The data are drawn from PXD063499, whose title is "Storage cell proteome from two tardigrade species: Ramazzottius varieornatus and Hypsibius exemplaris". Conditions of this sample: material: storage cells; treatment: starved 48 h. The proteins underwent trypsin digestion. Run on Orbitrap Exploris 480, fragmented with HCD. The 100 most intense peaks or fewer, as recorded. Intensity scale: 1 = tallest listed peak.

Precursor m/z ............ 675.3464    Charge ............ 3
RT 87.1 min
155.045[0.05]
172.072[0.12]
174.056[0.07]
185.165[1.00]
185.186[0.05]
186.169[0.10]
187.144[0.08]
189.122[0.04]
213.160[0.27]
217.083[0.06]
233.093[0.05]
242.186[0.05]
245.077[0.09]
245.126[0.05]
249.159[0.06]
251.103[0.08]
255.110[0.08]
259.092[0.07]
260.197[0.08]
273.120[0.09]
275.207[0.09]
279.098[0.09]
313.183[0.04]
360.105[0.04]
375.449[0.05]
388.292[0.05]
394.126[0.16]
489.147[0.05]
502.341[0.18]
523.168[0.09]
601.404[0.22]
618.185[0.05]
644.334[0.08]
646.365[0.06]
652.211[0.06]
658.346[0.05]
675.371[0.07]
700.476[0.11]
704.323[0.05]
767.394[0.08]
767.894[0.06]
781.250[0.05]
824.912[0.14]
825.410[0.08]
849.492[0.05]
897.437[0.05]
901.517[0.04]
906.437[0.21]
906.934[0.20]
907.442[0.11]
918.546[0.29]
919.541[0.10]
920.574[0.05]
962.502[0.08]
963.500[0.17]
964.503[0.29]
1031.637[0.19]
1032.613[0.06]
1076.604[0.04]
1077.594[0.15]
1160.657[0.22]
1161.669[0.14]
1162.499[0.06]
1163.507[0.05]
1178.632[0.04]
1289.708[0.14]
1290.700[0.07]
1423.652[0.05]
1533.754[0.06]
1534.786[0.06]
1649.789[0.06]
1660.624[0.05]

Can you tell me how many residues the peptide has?
Residues: 16.

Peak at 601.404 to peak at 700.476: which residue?
Between the peaks lies a gap of 99.072, matching valine (V), for which the residue mass is 99.068.

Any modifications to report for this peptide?
Yes, the peptide bears dioxidation on W10.

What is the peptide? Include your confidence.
{"VIYDDEEEIW(+31.99)VVNLKK": 0.90}

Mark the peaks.
a2 185.165, a2 13C 186.169, b2 213.160, int. DE-CO 217.083, int. LK 242.186, int. DE 245.077, int. YD-CO 251.103, int. EE 259.092, y2 275.207, int. YD 279.098, int. DDE 360.105, y3 388.292, int. YDD 394.126, int. DDEE 489.147, y4 502.341, int. YDDE 523.168, y5 601.404, y6 700.476, y12++ 767.394, y12++ 13C 767.894, y13++ 824.912, y13++ 13C 825.410, y14-H2O++ 897.437, y7-NH3 901.517, y14++ 906.437, y14++ 13C 906.934, y14++ 13C2 907.442, y7 918.546, y7 13C 919.541, y8 1031.637, y9 1160.657, y9 13C 1161.669, y10 1289.708, b11 1423.652, y12 1533.754

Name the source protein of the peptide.
Vitellogenin domain-containing protein (RvY_01091-1, A0A1D1UL60, Ramazzottius varieornatus), residues 168 to 183.

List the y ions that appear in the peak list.
y2, y3, y4, y5, y6, y7, y8, y9, y10, y12, y13 and y14.

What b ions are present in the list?
b2 and b11.